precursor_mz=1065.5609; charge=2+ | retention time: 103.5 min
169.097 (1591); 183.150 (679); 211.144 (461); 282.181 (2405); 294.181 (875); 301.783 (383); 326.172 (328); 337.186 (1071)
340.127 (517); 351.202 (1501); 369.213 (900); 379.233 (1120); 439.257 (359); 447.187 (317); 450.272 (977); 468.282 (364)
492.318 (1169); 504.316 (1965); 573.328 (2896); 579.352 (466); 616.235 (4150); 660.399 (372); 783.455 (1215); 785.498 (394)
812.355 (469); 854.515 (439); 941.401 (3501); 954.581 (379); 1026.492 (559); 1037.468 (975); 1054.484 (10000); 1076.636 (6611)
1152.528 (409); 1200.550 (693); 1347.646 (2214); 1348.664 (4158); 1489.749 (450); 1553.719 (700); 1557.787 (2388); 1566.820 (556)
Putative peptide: SHDFEPVELPPVPLPALSVS (confidence 0.90)
Modifications: none; Theoretical neutral mass: 2129.1045 Da; Intensity explained: 77%; Measured neutral mass: 2129.107 Da
What each peak is: y6 at 573.328, y8 at 783.455, y11 at 1076.636, b3 at 340.127, b5 at 616.235, b7 at 812.355, b8 at 941.401, b9 at 1054.484, b12 at 1347.646, b14 at 1557.787, a9 at 1026.492, internal PA at 169.097, internal LP-28 at 183.150, internal LP at 211.144, internal LPA at 282.181, internal PPV at 294.181, internal EPV at 326.172, internal PALS at 369.213, internal PLPA at 379.233, internal PVEL at 439.257, internal PALSV at 468.282, internal PLPAL at 492.318, internal PPVPL at 504.316, internal PLPALS at 579.352

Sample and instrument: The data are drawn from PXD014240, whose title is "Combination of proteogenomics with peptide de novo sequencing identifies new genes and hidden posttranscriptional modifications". The sample is from Sordaria macrospora. Sample details: strain: R19027 (wild type); genotype: wild type; genome: PRJNA391581; material: mycelium; time: 7 days; medium: BMM liquid medium; method: trypsin digestion, pH 8. Cleaved with trypsin.